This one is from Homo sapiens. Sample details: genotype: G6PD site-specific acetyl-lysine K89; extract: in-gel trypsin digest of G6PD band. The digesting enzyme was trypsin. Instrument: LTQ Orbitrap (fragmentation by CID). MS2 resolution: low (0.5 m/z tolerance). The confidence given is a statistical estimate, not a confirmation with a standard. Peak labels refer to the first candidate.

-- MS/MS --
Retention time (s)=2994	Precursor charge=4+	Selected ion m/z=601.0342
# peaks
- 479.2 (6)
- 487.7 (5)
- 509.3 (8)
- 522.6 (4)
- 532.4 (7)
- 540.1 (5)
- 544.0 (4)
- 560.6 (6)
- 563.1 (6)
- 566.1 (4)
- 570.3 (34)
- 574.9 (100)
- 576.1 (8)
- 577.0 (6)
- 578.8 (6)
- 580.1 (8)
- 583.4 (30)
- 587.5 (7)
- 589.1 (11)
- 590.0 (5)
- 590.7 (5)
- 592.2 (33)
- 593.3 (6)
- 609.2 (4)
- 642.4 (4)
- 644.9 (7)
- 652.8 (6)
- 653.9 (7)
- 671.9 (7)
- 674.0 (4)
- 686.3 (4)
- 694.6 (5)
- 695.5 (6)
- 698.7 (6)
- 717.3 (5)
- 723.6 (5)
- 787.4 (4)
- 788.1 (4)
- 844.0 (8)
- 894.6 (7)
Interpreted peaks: no ion series assigned
Peptide call: not identified
Neutral mass: 2400.108 Da